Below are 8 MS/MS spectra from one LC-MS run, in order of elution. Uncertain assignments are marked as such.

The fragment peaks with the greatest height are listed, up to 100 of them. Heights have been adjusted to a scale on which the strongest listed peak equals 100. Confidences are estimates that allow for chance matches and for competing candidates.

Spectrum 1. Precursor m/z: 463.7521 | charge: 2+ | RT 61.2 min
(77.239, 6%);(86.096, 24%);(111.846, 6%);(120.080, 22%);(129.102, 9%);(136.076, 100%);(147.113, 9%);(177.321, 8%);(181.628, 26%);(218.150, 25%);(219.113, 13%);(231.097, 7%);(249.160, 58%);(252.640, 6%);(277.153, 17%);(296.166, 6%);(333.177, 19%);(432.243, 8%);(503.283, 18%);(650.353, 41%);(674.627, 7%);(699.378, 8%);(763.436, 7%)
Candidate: YLFAVDAK - 99%
Calculated mass: 925.4909 Da
Precursor mass error: -1.4 ppm
Assignments: imm L/I = 86.096, imm F = 120.080, y1-H2O+ = 129.102, imm Y = 136.076, y1+ = 147.113, y2+ = 218.150, int(FA) = 219.113, a2+ = 249.160, b2+ = 277.153, y3+ = 333.177, y4+ = 432.243, y5+ = 503.283, y6+ = 650.353, y7+ = 763.436

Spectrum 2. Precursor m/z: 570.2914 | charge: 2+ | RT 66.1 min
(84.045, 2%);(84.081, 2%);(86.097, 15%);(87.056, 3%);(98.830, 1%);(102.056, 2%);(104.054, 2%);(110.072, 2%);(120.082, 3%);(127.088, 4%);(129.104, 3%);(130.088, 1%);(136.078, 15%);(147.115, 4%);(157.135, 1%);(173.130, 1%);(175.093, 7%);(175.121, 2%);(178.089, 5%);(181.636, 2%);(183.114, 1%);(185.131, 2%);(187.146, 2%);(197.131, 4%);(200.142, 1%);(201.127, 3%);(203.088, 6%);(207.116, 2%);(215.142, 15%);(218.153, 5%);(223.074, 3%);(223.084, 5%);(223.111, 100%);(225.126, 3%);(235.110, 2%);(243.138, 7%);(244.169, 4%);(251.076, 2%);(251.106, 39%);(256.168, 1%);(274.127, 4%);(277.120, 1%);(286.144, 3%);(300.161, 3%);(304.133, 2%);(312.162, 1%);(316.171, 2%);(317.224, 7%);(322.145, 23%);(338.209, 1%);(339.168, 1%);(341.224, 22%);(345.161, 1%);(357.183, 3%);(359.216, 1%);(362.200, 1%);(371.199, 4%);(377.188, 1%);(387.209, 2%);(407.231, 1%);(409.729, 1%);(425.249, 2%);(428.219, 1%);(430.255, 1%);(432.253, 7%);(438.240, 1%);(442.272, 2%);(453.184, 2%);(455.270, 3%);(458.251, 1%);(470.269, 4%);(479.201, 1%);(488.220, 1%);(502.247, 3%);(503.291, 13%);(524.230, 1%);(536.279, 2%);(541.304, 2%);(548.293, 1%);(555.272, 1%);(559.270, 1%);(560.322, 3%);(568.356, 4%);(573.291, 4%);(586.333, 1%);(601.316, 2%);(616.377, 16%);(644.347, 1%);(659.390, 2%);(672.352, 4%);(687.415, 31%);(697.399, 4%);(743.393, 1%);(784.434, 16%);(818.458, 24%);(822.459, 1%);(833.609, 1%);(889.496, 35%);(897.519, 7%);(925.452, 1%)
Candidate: SYAMALADVAK - 99%
Calculated mass: 1138.5692 Da
Precursor mass error: -0.9 ppm
Assignments: imm K-NH3 = 84.081, imm L/I = 86.097, imm M = 104.054, y1-H2O+ = 129.104, y1-NH3+ = 130.088, imm Y = 136.078, y1+ = 147.115, int(AL-CO) = 157.135, int(AM-CO) = 175.093, int(AL) = 185.131, y2-H2O+ = 200.142, y2-NH3+ = 201.127, int(AM) = 203.088, int(YA-CO) = 207.116, y2+ = 218.153, a2+ = 223.111, int(YA) = 235.110, b2+ = 251.106, int(ALA) = 256.168, int(AMA) = 274.127, int(ADV) = 286.144, int(LAD) = 300.161, b3-H2O+ = 304.133, int(MAL) = 316.171, y3+ = 317.224, b3+ = 322.145, int(ADVA) = 357.183, int(ALAD) = 371.199, y8++ = 409.729, y4+ = 432.253, b4+ = 453.184, y5+ = 503.291, b5+ = 524.230, y6+ = 616.377, y7+ = 687.415, y8+ = 818.458, y9+ = 889.496

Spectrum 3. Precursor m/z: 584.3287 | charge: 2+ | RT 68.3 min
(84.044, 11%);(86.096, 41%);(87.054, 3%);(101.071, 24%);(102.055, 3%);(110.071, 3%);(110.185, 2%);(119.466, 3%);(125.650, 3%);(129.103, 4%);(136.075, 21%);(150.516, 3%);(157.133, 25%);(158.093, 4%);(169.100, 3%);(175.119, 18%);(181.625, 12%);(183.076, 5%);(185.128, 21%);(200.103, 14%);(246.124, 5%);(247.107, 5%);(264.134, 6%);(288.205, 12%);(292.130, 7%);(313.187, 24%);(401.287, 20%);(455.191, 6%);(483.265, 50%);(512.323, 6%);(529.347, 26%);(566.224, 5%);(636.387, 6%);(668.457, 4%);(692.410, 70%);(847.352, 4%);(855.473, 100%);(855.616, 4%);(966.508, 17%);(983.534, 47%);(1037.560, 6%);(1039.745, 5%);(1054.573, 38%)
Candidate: IAQYYQLIR - 99%
Calculated mass: 1166.6448 Da
Precursor mass error: -1.7 ppm
Assignments: imm Q-NH3 = 84.044, imm L/I = 86.096, imm Q = 101.071, imm Y = 136.075, a2+ = 157.133, y1-NH3+ = 158.093, y1+ = 175.119, b2+ = 185.128, int(AQ) = 200.103, int(QY-CO) = 264.134, y2+ = 288.205, int(QY) = 292.130, b3+ = 313.187, y3+ = 401.287, int(QYY) = 455.191, y4-NH3+ = 512.323, y4+ = 529.347, y5+ = 692.410, y6+ = 855.473, y7-NH3+ = 966.508, y7+ = 983.534, y8+ = 1054.573

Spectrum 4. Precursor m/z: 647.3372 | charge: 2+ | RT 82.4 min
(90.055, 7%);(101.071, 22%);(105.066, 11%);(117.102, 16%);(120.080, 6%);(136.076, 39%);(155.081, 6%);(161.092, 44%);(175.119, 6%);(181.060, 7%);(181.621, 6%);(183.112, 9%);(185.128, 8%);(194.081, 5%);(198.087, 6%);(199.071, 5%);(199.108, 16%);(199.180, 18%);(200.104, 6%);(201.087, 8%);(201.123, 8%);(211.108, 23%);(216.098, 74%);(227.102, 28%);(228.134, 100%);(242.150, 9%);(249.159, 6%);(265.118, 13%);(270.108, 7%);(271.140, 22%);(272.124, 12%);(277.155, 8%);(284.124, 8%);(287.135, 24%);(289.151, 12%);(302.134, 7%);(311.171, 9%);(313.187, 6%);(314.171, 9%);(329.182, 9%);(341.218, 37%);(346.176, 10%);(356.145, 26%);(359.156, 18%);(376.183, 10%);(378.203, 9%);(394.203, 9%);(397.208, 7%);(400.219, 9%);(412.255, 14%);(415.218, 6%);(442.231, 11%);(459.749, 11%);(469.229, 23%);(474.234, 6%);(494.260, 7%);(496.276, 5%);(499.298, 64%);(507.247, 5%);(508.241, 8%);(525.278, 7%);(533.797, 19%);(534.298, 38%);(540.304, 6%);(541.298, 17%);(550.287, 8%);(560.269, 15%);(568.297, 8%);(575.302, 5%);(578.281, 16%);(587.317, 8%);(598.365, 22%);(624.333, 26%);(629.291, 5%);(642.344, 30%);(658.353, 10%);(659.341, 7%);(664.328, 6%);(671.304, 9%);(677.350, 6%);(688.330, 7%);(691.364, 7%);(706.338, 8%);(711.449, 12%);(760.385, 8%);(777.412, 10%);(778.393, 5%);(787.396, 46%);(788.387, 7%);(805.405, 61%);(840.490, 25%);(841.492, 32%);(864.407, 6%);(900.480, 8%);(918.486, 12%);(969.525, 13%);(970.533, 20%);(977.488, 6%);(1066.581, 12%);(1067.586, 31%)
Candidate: VQLAETYLSQAA - 99%
Calculated mass: 1292.6612 Da
Precursor mass error: -1.1 ppm
Assignments: y1+ = 90.055, imm Q = 101.071, imm Y = 136.076, y2+ = 161.092, b2-NH3+ = 211.108, b2+ = 228.134, y3-H2O+ = 271.140, y3-NH3+ = 272.124, int(AET-H2O) = 284.124, int(SQA) = 287.135, y3+ = 289.151, int(AET) = 302.134, int(LSQ-H2O) = 311.171, int(QLA) = 313.187, int(LAE) = 314.171, int(LSQ) = 329.182, b3+ = 341.218, y4-NH3+ = 359.156, y4+ = 376.183, int(TYL) = 378.203, int(LSQA) = 400.219, b4+ = 412.255, int(LAET) = 415.218, int(QLAE) = 442.231, int(ETYL) = 507.247, b5+ = 541.298, b6-H2O+ = 624.333, b6+ = 642.344, a7+ = 777.412, b7-H2O+ = 787.396, b7-NH3+ = 788.387, b7+ = 805.405, y8-H2O+ = 864.407, b8-H2O+ = 900.480, b8+ = 918.486

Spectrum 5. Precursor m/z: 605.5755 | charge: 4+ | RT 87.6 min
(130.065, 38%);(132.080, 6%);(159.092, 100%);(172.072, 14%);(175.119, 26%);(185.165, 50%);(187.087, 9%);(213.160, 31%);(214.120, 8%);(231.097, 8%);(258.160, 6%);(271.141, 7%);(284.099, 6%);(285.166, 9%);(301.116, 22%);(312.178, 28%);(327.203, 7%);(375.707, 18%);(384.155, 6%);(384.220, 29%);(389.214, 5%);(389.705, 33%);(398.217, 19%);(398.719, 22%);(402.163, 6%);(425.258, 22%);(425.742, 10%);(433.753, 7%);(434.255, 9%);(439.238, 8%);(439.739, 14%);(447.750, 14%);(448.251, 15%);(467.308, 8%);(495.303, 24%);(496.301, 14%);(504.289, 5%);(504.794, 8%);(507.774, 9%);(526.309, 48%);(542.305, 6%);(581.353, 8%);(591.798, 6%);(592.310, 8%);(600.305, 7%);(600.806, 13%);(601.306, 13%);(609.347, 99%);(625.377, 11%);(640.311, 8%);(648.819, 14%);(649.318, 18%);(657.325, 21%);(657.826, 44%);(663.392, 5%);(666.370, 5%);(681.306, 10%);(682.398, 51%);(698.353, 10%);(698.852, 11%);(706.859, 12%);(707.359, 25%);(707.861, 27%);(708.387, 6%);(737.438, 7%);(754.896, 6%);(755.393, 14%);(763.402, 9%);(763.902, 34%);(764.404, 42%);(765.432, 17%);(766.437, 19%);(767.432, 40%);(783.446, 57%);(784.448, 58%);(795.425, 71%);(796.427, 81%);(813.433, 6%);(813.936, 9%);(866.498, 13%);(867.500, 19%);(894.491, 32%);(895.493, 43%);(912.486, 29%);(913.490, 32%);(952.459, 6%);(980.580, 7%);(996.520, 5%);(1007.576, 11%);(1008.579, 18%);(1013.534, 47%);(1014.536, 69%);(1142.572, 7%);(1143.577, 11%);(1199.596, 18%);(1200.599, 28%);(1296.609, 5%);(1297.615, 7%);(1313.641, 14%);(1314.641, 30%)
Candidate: unknown

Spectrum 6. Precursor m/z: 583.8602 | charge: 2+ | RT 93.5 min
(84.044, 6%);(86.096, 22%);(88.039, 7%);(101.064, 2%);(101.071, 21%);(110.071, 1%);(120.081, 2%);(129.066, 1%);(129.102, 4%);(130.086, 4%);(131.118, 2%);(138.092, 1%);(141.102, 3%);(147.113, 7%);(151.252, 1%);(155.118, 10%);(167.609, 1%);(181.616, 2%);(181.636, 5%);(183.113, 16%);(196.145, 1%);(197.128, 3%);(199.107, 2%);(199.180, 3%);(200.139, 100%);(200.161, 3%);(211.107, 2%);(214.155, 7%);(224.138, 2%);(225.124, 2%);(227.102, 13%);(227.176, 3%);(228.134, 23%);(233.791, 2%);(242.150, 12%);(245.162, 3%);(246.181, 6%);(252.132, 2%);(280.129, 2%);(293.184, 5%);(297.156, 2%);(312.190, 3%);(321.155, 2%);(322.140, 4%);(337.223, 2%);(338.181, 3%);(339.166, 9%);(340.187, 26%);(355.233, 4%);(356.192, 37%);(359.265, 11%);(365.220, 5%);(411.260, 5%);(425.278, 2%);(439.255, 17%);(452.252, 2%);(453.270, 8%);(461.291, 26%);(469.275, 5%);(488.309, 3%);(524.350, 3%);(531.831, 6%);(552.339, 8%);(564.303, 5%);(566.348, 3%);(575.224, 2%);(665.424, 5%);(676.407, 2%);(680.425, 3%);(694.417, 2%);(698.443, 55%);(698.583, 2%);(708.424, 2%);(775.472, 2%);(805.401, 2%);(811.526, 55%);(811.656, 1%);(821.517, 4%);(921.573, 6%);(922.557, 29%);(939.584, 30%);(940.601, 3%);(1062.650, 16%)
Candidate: NLQILPELVK - 99%
Calculated mass: 1165.7071 Da
Precursor mass error: -1.0 ppm
Assignments: imm E-H2O = 84.044, imm L/I = 86.096, imm Q = 101.071, y1-H2O+ = 129.102, y1-NH3+ = 130.086, y1+ = 147.113, int(PE-CO) = 199.107, int(IL-CO) = 199.180, a2+ = 200.139, b2-NH3+ = 211.107, int(LQ-CO) = 214.155, int(PE) = 227.102, int(IL) = 227.176, b2+ = 228.134, int(LQ) = 242.150, y2+ = 246.181, y5++ = 293.184, b3-H2O+ = 338.181, b3-NH3+ = 339.166, int(LPE) = 340.187, int(LQI) = 355.233, b3+ = 356.192, y3+ = 359.265, int(PELV) = 439.255, b4-NH3+ = 452.252, int(ILPE) = 453.270, y8-H2O++ = 461.291, b4+ = 469.275, y4+ = 488.309, y6+ = 698.443, y7+ = 811.526, y8-H2O+ = 921.573, y8-NH3+ = 922.557, y8+ = 939.584

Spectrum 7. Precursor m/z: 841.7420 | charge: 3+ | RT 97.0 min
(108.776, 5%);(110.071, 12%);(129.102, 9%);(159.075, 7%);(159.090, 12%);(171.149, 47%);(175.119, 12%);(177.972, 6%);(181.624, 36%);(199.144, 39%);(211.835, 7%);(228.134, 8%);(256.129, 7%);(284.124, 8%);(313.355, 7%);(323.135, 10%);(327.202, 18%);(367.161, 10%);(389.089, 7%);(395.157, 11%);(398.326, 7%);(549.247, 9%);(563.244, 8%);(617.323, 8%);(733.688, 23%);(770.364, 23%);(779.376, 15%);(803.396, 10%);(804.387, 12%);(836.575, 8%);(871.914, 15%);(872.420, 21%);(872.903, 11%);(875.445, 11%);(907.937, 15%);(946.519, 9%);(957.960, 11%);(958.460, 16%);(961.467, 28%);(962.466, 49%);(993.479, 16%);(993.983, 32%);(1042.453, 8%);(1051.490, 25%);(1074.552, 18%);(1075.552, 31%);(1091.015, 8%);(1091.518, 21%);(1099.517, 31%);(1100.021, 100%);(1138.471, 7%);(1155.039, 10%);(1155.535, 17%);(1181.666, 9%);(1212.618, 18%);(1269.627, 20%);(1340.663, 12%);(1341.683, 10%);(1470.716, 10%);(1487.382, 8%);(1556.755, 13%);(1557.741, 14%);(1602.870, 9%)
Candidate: VVQPNATAWSEAGHISAWQ[Deamidated]QWR - 35%; else VVQPNATAWSEAGHISAWQQ[Deamidated]WR - 30%
Too few site-determining ions to place the modification firmly.
Assignments (best match): imm H = 110.071, imm W = 159.090, a2+ = 171.149, y1+ = 175.119, b2+ = 199.144, b3+ = 327.202, y13-NH3++ = 770.364, y5+ = 804.387, y14++ = 871.914, y14++ M+1 = 872.420, y16++ = 957.960, y16++ M+1 = 958.460, y7+ = 962.466, y17++ = 993.479, y17++ M+1 = 993.983, y8+ = 1075.552, y9+ = 1212.618, y10+ = 1269.627, y11+ = 1340.663, y13+ = 1556.755

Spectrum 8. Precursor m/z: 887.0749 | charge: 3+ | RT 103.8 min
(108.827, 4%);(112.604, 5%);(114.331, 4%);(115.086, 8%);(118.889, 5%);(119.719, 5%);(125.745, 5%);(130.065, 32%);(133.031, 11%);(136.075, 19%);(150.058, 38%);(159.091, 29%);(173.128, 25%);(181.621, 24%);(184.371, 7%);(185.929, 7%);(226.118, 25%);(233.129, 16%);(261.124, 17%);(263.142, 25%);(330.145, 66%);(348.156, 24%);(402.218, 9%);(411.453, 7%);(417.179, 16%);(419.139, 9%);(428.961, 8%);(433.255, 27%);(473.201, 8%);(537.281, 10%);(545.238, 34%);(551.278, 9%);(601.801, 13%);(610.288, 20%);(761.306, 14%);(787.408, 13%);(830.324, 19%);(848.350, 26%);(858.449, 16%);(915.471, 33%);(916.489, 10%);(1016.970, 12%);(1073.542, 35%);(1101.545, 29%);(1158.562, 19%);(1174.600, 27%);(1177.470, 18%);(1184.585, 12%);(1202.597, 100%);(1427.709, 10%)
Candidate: YLRPQEAGWTPQGFDSESPYSIM - 90%
Calculated mass: 2658.2061 Da
Precursor mass error: -1.2 ppm
Assignments: imm Y = 136.075, y1+ = 150.058, imm W = 159.091, int(PQ) = 226.118, int(PY-CO) = 233.129, int(PY) = 261.124, y2+ = 263.142, int(SPY-H2O) = 330.145, int(SPY) = 348.156, int(DSES) = 419.139, b3+ = 433.255, int(PQGFD) = 545.238, b9++ = 551.278, b10++ = 601.801, y5+ = 610.288, b6+ = 787.408, b7+ = 858.449, b8+ = 915.471, b9+ = 1101.545, a10+ = 1174.600, b10-H2O+ = 1184.585, b10+ = 1202.597, b12+ = 1427.709

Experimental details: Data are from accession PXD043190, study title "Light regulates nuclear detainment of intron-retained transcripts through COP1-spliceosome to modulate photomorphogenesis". Organism: Arabidopsis thaliana. Sample details: genotype: DCS3 overexpression (HA tag); treatment: immunoprecipitation bait DCS3 (HA tag). The protease here was trypsin. Spectra from Orbitrap Fusion, fragmentation method HCD.